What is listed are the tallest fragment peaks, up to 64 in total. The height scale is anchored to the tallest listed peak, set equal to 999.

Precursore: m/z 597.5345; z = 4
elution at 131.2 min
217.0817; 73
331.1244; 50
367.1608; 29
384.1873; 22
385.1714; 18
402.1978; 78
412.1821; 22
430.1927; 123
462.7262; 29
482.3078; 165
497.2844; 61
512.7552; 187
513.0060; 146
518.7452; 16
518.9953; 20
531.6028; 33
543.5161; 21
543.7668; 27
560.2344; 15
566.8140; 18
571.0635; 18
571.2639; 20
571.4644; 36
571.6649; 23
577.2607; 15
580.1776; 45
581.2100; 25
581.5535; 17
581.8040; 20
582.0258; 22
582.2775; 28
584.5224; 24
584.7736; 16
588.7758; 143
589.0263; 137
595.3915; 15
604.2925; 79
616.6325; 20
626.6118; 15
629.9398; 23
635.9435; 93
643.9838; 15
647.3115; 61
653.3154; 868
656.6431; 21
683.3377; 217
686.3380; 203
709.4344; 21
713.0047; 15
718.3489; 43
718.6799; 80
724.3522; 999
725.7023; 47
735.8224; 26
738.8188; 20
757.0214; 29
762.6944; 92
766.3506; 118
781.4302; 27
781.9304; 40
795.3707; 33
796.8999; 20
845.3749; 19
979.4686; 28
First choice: TDNVFW(diox)GEHFEFHNLPPLR, probability 90%
Modified residues: dioxidation on W6 | Molecular formula: C111H151N29O31 | Matched intensity: 62% | Backbone bonds with an ion: 10 of 18 | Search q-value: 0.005 | From protein: Disabled homolog 2-interacting protein (Dab2ip, Q3UHC7) | Species: Mus musculus | Neutral mass: 2386.109 Da
Fragment assignments:
ion	m/z
b2	217.0817
b3	331.1244
a4	402.1978
b4-H2O	412.1821
b4	430.1927
y4	482.3078
y8 2+	497.2844
y13 3+	531.6028
y17 4+	543.5161
y17 4+ 13C	543.7668
b13 3+	560.2344
b5	577.2607
y5	595.3915
y14 3+	604.2925
b15 3+	635.9435
y15 3+	653.3154
y16 3+	686.3380
y6	709.4344
y17 3+	724.3522
y18 3+	762.6944
y13 2+	796.8999
y15 2+	979.4686

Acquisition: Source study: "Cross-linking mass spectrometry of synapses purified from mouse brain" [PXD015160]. The sample material stems from Mus musculus. Conditions of this sample: material: hippocampal synaptosomes; treatment: DSSO cross-linking. Protein cleavage by trypsin. MS/MS on LTQ Orbitrap, fragmentation by CID.